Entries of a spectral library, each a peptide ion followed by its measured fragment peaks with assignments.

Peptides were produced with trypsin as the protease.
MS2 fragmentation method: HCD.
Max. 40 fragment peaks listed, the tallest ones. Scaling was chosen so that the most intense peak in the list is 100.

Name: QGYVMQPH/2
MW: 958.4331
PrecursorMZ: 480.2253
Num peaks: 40
70.0660 23 Imm-P
72.0816 68 Imm-V
84.0452 27 Imm-Q-NH3
84.0816 26
86.0972 100
101.0717 19 a1
102.0555 10
110.0717 29 Imm-H
120.0811 14
129.0663 10
129.1025 28
130.0865 16
136.0759 44 Imm-Y
141.0658 7
141.1022 9
147.1130 34
156.0770 31 y1
168.0769 14 b2-H2O
169.0609 9 b2-NH3
185.1654 7
186.0878 12 b2
197.1288 24
199.1807 24
215.1394 29
235.1189 25 y2-H2O
235.1442 9
253.1299 66 y2
294.1815 10
297.1551 7
306.1603 10
357.2503 18
364.1606 8 y3-NH3
430.2083 7 b4-H2O
471.2172 7 parent-H2O++
505.2214 9
512.2300 9 y4
587.2417 10
618.3477 11
717.3826 17
733.3666 8
Match probability: 98%

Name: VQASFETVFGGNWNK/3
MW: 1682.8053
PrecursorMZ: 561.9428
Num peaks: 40
117.1028 5
120.0812 100 Imm-F
129.1025 21 y1-H2O
130.0868 7 y1-NH3
136.0758 14
147.1128 12 y1
159.0918 19 Imm-W
173.1292 9 internal TV-CO
175.1190 6
185.1655 6
187.1443 10
201.1238 6 internal TV
205.0970 6 internal FG
207.1136 6
211.1077 6 b2-NH3
213.0867 6
215.1389 9
228.1347 20 b2
229.0939 8 internal GGN
260.1976 8
261.1564 16 y2
277.1188 5 internal FE
288.1343 5
299.1727 9 b3
301.1296 5 internal NW
312.1558 5
360.1555 6
386.2054 5 b4
398.1708 5
447.2384 9 y3
518.2185 7
579.9300 12
618.3000 18 y5
658.2982 5 y6-NH3
662.3247 7
675.3215 53 y6
745.3505 14 b7-H2O
763.3594 5 b7
790.4048 10
822.3895 46 y7
Match probability: 99%

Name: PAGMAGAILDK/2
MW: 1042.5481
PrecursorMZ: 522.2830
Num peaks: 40
84.0814 11 Imm-K-NH3
86.0972 56 Imm-L/I
87.0560 12
104.0535 10 Imm-M
127.0868 29
129.1025 14 y1-H2O
130.0865 9 y1-NH3
141.1023 33 a2
143.0817 100
147.1130 20 y1
155.0816 54
169.0972 22 b2
175.1193 7
183.1493 22
191.0851 78
212.1027 8
219.0802 24
226.1188 24 b3
234.1451 17
240.1704 12
262.1395 14 y2
268.1665 8
276.1026 8
325.1872 6
375.2251 9 y3
384.7349 31
413.2449 10
444.2836 12
501.3065 14
556.2564 6 b7
558.3251 85
616.3674 8 y6
671.4097 31
687.4029 6 y7
768.4625 18
825.4838 58
846.4802 9
875.4611 12 y9
876.4774 7
946.5035 12 y10
Match probability: 99%

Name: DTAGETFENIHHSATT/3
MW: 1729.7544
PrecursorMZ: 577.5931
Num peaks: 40
120.0664 14 y1
120.0812 33 Imm-F
126.0554 25
129.0662 21 internal AG
129.1026 18
136.0760 63
144.0658 97
145.0974 12
147.1130 11
157.0973 12
159.0770 14 internal SA
171.0772 15
175.1194 21
187.0717 27 internal GE
189.0874 98 a2
199.0718 100 b2-H2O
203.1029 14 y2-H2O
217.0823 42 b2
221.1307 23 internal TF-CO
242.1141 14
249.1230 17 internal TF
258.1085 16 internal AGE
265.1189 25
270.1088 41 b3-H2O
275.1252 16 internal HH
288.1200 18 b3
351.2050 13
361.1832 12
502.2668 19
516.2420 27 y5
533.2914 21
601.3406 26
629.2992 11 y11++
653.3024 30 y6
700.4112 21
756.3718 15
860.4410 24
880.4263 16 y8
1009.4753 21 y9
1156.5372 15 y10
Match probability: 99%